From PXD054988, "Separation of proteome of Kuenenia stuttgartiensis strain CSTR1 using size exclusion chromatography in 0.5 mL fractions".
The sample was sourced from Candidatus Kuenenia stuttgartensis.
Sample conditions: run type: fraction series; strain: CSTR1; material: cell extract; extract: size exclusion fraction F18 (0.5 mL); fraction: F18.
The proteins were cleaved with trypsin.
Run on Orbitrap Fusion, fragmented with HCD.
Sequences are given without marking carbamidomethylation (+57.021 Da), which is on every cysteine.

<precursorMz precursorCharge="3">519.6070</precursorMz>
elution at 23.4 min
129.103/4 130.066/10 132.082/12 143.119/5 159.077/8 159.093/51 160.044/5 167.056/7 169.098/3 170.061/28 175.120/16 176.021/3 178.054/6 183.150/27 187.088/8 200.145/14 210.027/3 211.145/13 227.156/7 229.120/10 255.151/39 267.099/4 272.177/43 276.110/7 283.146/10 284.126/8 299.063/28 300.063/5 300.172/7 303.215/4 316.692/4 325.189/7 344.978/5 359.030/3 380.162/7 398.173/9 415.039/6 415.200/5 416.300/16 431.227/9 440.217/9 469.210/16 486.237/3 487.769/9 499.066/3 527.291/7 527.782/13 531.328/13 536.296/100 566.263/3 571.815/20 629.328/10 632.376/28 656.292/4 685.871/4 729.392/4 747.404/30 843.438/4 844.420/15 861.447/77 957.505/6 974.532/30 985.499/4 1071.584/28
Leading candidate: WLDAPLNDTDLKR
Conf.: 0.99
Other possibilities: none
Modified residues: none
Theoretical neutral mass: 1555.7995 Da
Precursor error: -0.2 ppm
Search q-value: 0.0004
From protein: Peptide chain release factor 3 (pfrC, Q1Q7N1)
Position in protein: 490-502
Organism: Kuenenia stuttgartiensis
Measured neutral mass: 1555.799 Da
Explained peaks: immonium W 159.093 | internal AP 169.098 | y1 175.120 | internal PL-CO 183.150 | internal PL 211.145 | internal LD 229.120 | a2 272.177 | internal DAP 284.126 | b2 300.172 | y2 303.215 | y5++ 316.692 | internal PLN 325.189 | b3 415.200 | y3 416.300 | y7++ 431.227 | internal PLND 440.217 | b4 486.237 | y8++ 487.769 | y9-H2O++ 527.291 | y9-NH3++ 527.782 | y4 531.328 | y9++ 536.296 | y10++ 571.815 | y11++ 629.328 | y5 632.376 | internal PLNDTD 656.292 | y12++ 685.871 | y6-H2O 729.392 | y6 747.404 | y7-H2O 843.438 | y7-NH3 844.420 | y7 861.447 | y8-NH3 957.505 | y8 974.532 | y9 1071.584